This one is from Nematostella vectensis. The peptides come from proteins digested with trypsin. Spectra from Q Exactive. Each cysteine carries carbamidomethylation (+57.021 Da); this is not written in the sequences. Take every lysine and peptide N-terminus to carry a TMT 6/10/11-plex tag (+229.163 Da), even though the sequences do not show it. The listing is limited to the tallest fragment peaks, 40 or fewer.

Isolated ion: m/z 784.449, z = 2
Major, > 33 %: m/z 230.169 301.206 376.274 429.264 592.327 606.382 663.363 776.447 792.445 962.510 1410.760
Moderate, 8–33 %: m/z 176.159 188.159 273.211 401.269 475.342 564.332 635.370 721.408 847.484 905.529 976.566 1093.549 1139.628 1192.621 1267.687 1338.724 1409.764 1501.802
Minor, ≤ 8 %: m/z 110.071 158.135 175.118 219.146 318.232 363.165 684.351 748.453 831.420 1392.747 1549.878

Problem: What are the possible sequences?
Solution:
- AQYAIADMVK (confidence 0.99)

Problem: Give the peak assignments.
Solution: 376.274 -> y1, 475.342 -> y2, 606.382 -> y3, 721.408 -> y4, 792.445 -> y5, 905.529 -> y6, 976.566 -> y7, 1139.628 -> y8, 1267.687 -> y9, 301.206 -> b1, 429.264 -> b2, 592.327 -> b3, 663.363 -> b4, 776.447 -> b5, 847.484 -> b6, 962.510 -> b7, 1093.549 -> b8, 1192.621 -> b9, 273.211 -> a1, 401.269 -> a2, 564.332 -> a3, 635.370 -> a4, 748.453 -> a5, 363.165 -> int(QYA), 230.169 -> intact tag